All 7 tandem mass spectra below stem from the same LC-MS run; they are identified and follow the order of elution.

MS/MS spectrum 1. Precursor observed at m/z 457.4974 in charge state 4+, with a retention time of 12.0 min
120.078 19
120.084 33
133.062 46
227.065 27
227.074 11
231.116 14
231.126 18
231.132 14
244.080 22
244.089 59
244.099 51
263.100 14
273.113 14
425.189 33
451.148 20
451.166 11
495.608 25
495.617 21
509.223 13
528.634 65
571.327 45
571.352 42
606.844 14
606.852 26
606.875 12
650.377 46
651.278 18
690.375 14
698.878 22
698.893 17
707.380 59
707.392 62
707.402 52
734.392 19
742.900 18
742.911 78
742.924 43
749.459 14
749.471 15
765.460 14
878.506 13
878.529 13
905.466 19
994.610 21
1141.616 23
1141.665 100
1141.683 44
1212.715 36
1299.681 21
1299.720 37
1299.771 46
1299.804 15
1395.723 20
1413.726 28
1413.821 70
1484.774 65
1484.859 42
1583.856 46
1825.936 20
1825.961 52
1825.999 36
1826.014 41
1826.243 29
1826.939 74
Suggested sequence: DQVANSAFVERLRKHG, 90%
Ion assignments:
120.078 19 imm. F
120.084 33 ?
133.062 46 ?
227.065 27 b2-17
227.074 11 ?
231.116 14 ?
231.126 18 ?
231.132 14 ?
244.080 22 ?
244.089 59 b2
244.099 51 ?
263.100 14 ?
273.113 14 ?
425.189 33 ?
451.148 20 ?
451.166 11 ?
495.608 25 y13(3+)
495.617 21 ?
509.223 13 ?
528.634 65 y14(3+)
571.327 45 y9(2+)
571.352 42 ?
606.844 14 ?
606.852 26 y10(2+)
606.875 12 ?
650.377 46 y11(2+)
651.278 18 ?
690.375 14 ?
698.878 22 y12-17(2+)
698.893 17 ?
707.380 59 ?
707.392 62 y12(2+)
707.402 52 ?
734.392 19 y13-17(2+)
742.900 18 ?
742.911 78 y13(2+)
742.924 43 ?
749.459 14 y6-17
749.471 15 ?
765.460 14 ?
878.506 13 y7-17
878.529 13 ?
905.466 19 ?
994.610 21 y8
1141.616 23 ?
1141.665 100 y9
1141.683 44 ?
1212.715 36 y10
1299.681 21 ?
1299.720 37 y11
1299.771 46 ?
1299.804 15 ?
1395.723 20 ?
1413.726 28 ?
1413.821 70 ?
1484.774 65 ?
1484.859 42 ?
1583.856 46 y14
1825.936 20 ?
1825.961 52 ?
1825.999 36 ?
1826.014 41 ?
1826.243 29 ?
1826.939 74 ?

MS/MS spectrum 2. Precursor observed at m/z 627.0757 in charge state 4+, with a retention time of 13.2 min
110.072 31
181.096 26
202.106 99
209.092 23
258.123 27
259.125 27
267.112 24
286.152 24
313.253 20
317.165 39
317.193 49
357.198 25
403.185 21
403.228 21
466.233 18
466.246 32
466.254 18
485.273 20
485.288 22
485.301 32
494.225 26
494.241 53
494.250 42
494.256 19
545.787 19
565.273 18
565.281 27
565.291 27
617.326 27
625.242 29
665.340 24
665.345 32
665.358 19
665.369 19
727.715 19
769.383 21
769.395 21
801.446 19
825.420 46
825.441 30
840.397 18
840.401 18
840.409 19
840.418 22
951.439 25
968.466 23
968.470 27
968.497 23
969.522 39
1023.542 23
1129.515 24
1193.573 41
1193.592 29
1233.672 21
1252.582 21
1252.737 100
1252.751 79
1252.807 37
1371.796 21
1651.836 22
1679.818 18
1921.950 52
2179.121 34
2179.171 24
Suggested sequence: EPVWAIGTGKTATPQQAQEVHEK, 90%
Ion assignments:
110.072 31 imm. H
181.096 26 ?
202.106 99 ?
209.092 23 b2-18
258.123 27 ?
259.125 27 y2-17
267.112 24 ?
286.152 24 ?
313.253 20 ?
317.165 39 ?
317.193 49 ?
357.198 25 ?
403.185 21 ?
403.228 21 ?
466.233 18 ?
466.246 32 ?
466.254 18 ?
485.273 20 ?
485.288 22 ?
485.301 32 ?
494.225 26 ?
494.241 53 b4-18
494.250 42 ?
494.256 19 ?
545.787 19 ?
565.273 18 b5-18
565.281 27 ?
565.291 27 ?
617.326 27 ?
625.242 29 ?
665.340 24 ?
665.345 32 y19(3+)
665.358 19 ?
665.369 19 ?
727.715 19 ?
769.383 21 y6
769.395 21 b15(2+)
801.446 19 ?
825.420 46 ?
825.441 30 ?
840.397 18 ?
840.401 18 ?
840.409 19 ?
840.418 22 y7
951.439 25 y8-17
968.466 23 ?
968.470 27 y8
968.497 23 ?
969.522 39 ?
1023.542 23 ?
1129.515 24 ?
1193.573 41 ?
1193.592 29 y10
1233.672 21 ?
1252.582 21 ?
1252.737 100 ?
1252.751 79 ?
1252.807 37 ?
1371.796 21 ?
1651.836 22 y15
1679.818 18 ?
1921.950 52 ?
2179.121 34 ?
2179.171 24 ?

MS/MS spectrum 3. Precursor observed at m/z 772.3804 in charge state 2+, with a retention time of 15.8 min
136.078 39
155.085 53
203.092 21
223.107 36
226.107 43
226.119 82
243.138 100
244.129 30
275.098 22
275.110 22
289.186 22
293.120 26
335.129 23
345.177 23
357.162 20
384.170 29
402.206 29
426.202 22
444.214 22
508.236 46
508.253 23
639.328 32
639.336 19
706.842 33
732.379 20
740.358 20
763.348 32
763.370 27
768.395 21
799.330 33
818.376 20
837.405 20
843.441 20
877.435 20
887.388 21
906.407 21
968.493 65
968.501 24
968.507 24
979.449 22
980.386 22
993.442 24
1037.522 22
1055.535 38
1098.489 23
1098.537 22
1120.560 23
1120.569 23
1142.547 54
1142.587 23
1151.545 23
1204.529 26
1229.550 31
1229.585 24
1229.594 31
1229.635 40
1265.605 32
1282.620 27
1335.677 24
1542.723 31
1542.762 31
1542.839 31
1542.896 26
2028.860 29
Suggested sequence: ATAASSSSLEKSYEL, 99%
Ion assignments:
136.078 39 imm. Y
155.085 53 ?
203.092 21 ?
223.107 36 ?
226.107 43 ?
226.119 82 b3-18
243.138 100 y2-18
244.129 30 b3
275.098 22 ?
275.110 22 ?
289.186 22 ?
293.120 26 ?
335.129 23 ?
345.177 23 internal EKS
357.162 20 ?
384.170 29 ?
402.206 29 b5
426.202 22 ?
444.214 22 ?
508.236 46 ?
508.253 23 b11-18(2+)
639.328 32 ?
639.336 19 y5
706.842 33 b14(2+)
732.379 20 ?
740.358 20 ?
763.348 32 ?
763.370 27 p-18(2+)
768.395 21 ?
799.330 33 ?
818.376 20 ?
837.405 20 ?
843.441 20 ?
877.435 20 ?
887.388 21 ?
906.407 21 ?
968.493 65 y8
968.501 24 ?
968.507 24 ?
979.449 22 ?
980.386 22 ?
993.442 24 ?
1037.522 22 y9-18
1055.535 38 y9
1098.489 23 ?
1098.537 22 ?
1120.560 23 b12
1120.569 23 ?
1142.547 54 y10
1142.587 23 ?
1151.545 23 ?
1204.529 26 ?
1229.550 31 ?
1229.585 24 ?
1229.594 31 y11
1229.635 40 ?
1265.605 32 b13-18
1282.620 27 y12-18
1335.677 24 ?
1542.723 31 ?
1542.762 31 ?
1542.839 31 ?
1542.896 26 ?
2028.860 29 ?

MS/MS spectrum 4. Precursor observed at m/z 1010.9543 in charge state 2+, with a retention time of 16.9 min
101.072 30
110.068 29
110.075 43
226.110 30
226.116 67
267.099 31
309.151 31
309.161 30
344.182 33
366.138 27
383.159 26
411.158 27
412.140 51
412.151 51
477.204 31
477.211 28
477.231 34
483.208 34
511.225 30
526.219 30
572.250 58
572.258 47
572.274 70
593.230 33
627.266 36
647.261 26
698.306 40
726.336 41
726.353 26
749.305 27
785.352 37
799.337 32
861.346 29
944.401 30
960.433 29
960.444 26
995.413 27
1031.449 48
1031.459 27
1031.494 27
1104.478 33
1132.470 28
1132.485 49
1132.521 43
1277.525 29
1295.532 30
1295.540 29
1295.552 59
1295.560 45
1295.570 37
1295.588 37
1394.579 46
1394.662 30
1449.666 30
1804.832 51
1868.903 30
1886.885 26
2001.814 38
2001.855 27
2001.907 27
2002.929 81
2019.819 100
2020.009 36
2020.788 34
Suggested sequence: TPQQGDVYTCQVEHTSLD, 90%
Ion assignments:
101.072 30 imm. Q
110.068 29 ?
110.075 43 ?
226.110 30 ?
226.116 67 ?
267.099 31 ?
309.151 31 b3-18
309.161 30 ?
344.182 33 ?
366.138 27 ?
383.159 26 ?
411.158 27 ?
412.140 51 ?
412.151 51 ?
477.204 31 ?
477.211 28 ?
477.231 34 ?
483.208 34 ?
511.225 30 ?
526.219 30 ?
572.250 58 ?
572.258 47 ?
572.274 70 y5
593.230 33 ?
627.266 36 b6
647.261 26 ?
698.306 40 ?
726.336 41 b7
726.353 26 ?
749.305 27 ?
785.352 37 ?
799.337 32 ?
861.346 29 ?
944.401 30 ?
960.433 29 y17(2+)
960.444 26 ?
995.413 27 ?
1031.449 48 y9
1031.459 27 ?
1031.494 27 ?
1104.478 33 ?
1132.470 28 ?
1132.485 49 y10
1132.521 43 ?
1277.525 29 y11-18
1295.532 30 ?
1295.540 29 ?
1295.552 59 ?
1295.560 45 y11
1295.570 37 ?
1295.588 37 ?
1394.579 46 ?
1394.662 30 ?
1449.666 30 ?
1804.832 51 ?
1868.903 30 ?
1886.885 26 ?
2001.814 38 ?
2001.855 27 ?
2001.907 27 ?
2002.929 81 ?
2019.819 100 ?
2020.009 36 ?
2020.788 34 ?

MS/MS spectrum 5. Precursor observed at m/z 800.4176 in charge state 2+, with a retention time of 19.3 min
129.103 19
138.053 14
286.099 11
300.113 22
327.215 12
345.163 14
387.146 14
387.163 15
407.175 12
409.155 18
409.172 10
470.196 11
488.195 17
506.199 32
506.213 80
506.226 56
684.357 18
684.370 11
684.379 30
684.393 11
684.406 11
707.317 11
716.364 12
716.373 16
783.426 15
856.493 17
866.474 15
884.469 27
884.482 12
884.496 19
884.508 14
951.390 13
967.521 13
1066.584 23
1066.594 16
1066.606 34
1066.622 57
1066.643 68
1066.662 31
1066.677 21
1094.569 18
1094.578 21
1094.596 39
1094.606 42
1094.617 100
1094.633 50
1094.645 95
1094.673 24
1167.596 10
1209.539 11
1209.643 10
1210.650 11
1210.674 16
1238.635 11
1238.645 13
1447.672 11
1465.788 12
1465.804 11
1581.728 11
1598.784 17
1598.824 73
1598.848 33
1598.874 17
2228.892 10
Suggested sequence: IGRIEDVTPIPSDST, 90%
Ion assignments:
129.103 19 ?
138.053 14 ?
286.099 11 ?
300.113 22 ?
327.215 12 b3
345.163 14 ?
387.146 14 ?
387.163 15 ?
407.175 12 ?
409.155 18 y4
409.172 10 ?
470.196 11 ?
488.195 17 y5-18
506.199 32 ?
506.213 80 y5
506.226 56 ?
684.357 18 ?
684.370 11 b6
684.379 30 ?
684.393 11 ?
684.406 11 ?
707.317 11 ?
716.364 12 ?
716.373 16 ?
783.426 15 b7
856.493 17 a8
866.474 15 b8-18
884.469 27 ?
884.482 12 b8
884.496 19 ?
884.508 14 ?
951.390 13 ?
967.521 13 ?
1066.584 23 ?
1066.594 16 ?
1066.606 34 ?
1066.622 57 a10
1066.643 68 ?
1066.662 31 ?
1066.677 21 ?
1094.569 18 ?
1094.578 21 ?
1094.596 39 ?
1094.606 42 ?
1094.617 100 b10
1094.633 50 ?
1094.645 95 ?
1094.673 24 ?
1167.596 10 ?
1209.539 11 ?
1209.643 10 ?
1210.650 11 ?
1210.674 16 ?
1238.635 11 ?
1238.645 13 ?
1447.672 11 ?
1465.788 12 ?
1465.804 11 ?
1581.728 11 ?
1598.784 17 ?
1598.824 73 ?
1598.848 33 ?
1598.874 17 ?
2228.892 10 ?

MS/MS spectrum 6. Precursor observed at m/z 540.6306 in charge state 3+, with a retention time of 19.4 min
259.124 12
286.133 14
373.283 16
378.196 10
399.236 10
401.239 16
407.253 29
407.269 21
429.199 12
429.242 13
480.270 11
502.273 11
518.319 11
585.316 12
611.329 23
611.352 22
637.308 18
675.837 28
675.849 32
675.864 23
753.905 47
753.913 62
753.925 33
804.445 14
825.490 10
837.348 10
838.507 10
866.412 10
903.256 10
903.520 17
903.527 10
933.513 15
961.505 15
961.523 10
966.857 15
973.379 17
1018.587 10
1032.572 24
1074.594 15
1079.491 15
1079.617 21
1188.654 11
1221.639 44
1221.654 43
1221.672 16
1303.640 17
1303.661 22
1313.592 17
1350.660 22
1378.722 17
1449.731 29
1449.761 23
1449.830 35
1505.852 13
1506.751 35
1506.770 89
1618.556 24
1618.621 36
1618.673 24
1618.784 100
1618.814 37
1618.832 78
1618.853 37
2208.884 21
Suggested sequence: IGVEFATRSIQVDGK, 99%
Ion assignments:
259.124 12 ?
286.133 14 ?
373.283 16 ?
378.196 10 ?
399.236 10 ?
401.239 16 ?
407.253 29 ?
407.269 21 ?
429.199 12 ?
429.242 13 ?
480.270 11 ?
502.273 11 y9(2+)
518.319 11 ?
585.316 12 ?
611.329 23 y11(2+)
611.352 22 ?
637.308 18 ?
675.837 28 ?
675.849 32 y12(2+)
675.864 23 ?
753.905 47 y14(2+)
753.913 62 ?
753.925 33 ?
804.445 14 ?
825.490 10 ?
837.348 10 ?
838.507 10 ?
866.412 10 ?
903.256 10 ?
903.520 17 ?
903.527 10 ?
933.513 15 a9
961.505 15 b9
961.523 10 ?
966.857 15 ?
973.379 17 ?
1018.587 10 ?
1032.572 24 ?
1074.594 15 b10
1079.491 15 ?
1079.617 21 ?
1188.654 11 ?
1221.639 44 ?
1221.654 43 y11
1221.672 16 ?
1303.640 17 ?
1303.661 22 ?
1313.592 17 ?
1350.660 22 ?
1378.722 17 ?
1449.731 29 ?
1449.761 23 y13
1449.830 35 ?
1505.852 13 ?
1506.751 35 ?
1506.770 89 y14
1618.556 24 ?
1618.621 36 ?
1618.673 24 ?
1618.784 100 ?
1618.814 37 ?
1618.832 78 ?
1618.853 37 ?
2208.884 21 ?

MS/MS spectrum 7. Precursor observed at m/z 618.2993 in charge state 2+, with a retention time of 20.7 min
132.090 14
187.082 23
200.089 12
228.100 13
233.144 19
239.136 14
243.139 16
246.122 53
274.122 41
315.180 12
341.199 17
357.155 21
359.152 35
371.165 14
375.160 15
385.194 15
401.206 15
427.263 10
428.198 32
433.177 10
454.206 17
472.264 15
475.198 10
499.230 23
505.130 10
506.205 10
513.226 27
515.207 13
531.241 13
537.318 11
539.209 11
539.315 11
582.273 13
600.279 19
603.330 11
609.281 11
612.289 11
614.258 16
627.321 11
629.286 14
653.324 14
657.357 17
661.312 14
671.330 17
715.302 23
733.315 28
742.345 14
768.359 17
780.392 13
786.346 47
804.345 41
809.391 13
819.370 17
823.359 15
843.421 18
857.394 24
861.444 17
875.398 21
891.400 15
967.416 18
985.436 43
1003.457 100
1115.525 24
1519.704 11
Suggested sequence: SWTAADTAAQIT, 99%
Ion assignments:
132.090 14 ?
187.082 23 ?
200.089 12 ?
228.100 13 ?
233.144 19 ?
239.136 14 ?
243.139 16 ?
246.122 53 a2
274.122 41 b2
315.180 12 ?
341.199 17 ?
357.155 21 b3-18
359.152 35 ?
371.165 14 ?
375.160 15 b3
385.194 15 ?
401.206 15 ?
427.263 10 ?
428.198 32 b4-18
433.177 10 ?
454.206 17 ?
472.264 15 ?
475.198 10 ?
499.230 23 b5-18
505.130 10 ?
506.205 10 ?
513.226 27 ?
515.207 13 ?
531.241 13 ?
537.318 11 ?
539.209 11 ?
539.315 11 ?
582.273 13 ?
600.279 19 ?
603.330 11 ?
609.281 11 ?
612.289 11 ?
614.258 16 b6-18
627.321 11 ?
629.286 14 ?
653.324 14 ?
657.357 17 ?
661.312 14 ?
671.330 17 ?
715.302 23 b7-18
733.315 28 b7
742.345 14 ?
768.359 17 ?
780.392 13 ?
786.346 47 b8-18
804.345 41 b8
809.391 13 ?
819.370 17 ?
823.359 15 ?
843.421 18 y9-18
857.394 24 b9-18
861.444 17 y9
875.398 21 b9
891.400 15 ?
967.416 18 ?
985.436 43 b10-18
1003.457 100 b10
1115.525 24 ?
1519.704 11 ?

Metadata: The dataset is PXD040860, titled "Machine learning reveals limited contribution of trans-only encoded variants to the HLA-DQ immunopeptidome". Taxonomy: Homo sapiens. Conditions of this sample: run type: fraction series; strain: IHW09052; material: HLA-homozygous B lymphoblastoid cells; medium: RPMI with 15% fetal bovine serum and sodium pyruvate; extract: HLA-DQ-bound peptides (SPVL3 antibody affinity eluate); fraction: RP-HPLC fraction 20. Undigested sample; no protease applied. Instrument used: TripleTOF 5600.